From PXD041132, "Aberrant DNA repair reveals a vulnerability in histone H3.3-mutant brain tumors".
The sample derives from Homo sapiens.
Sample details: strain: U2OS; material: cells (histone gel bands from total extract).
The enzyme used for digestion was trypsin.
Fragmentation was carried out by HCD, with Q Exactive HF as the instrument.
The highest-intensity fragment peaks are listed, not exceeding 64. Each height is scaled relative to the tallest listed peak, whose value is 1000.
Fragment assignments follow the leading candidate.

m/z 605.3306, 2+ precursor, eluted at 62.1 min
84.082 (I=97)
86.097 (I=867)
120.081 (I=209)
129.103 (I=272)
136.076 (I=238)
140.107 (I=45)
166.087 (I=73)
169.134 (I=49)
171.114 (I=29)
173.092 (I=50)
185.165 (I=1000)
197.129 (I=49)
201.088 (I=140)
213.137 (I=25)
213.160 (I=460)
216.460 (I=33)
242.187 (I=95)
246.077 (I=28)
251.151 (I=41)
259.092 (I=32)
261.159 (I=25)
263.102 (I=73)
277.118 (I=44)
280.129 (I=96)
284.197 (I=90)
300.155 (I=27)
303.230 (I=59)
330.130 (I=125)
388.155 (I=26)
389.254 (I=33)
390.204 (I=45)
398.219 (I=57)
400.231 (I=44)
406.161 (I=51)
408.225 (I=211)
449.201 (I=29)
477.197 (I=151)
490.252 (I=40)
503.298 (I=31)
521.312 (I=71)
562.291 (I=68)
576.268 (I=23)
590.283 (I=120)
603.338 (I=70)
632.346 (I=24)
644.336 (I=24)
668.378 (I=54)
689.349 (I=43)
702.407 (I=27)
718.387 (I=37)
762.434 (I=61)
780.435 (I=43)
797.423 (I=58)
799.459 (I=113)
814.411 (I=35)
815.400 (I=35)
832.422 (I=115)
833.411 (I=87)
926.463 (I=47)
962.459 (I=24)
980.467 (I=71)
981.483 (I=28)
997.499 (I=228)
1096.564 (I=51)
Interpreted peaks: 166.087 -> y1, 280.129 -> y2, 408.225 -> y3, 521.312 -> y4, 668.378 -> y5, 797.423 -> y6, 926.463 -> y7, 997.499 -> y8, 1096.564 -> y9, 213.160 -> b2, 284.197 -> b3, 689.349 -> b6, 263.102 -> y2-NH3, 503.298 -> y4-H2O, 390.204 -> y6-H2O^2, 980.467 -> y8-NH3, 490.252 -> y8-H2O^2, 185.165 -> a2, 171.114 -> internal-VA, 173.092 -> internal-AE-CO, 201.088 -> internal-AE, 242.187 -> internal-LK, 259.092 -> internal-EE, 261.159 -> internal-FL, 277.118 -> internal-EF, 300.155 -> internal-VAE, 330.130 -> internal-AEE, 389.254 -> internal-FLK, 406.161 -> internal-EEF, 477.197 -> internal-AEEF, 84.082 -> immonium K-NH3, 86.097 -> immonium L/I, 120.081 -> immonium F
Possible identities:
1. IVAEEFLKNF - confident
Monoisotopic mass: 1208.6441 Da; Mass error: +2.1 ppm; Intensity explained: 71%; Protein match: Actin-related protein 2/3 complex subunit 4 (ARPC4, P59998); Location: 159-168; Organism: Homo sapiens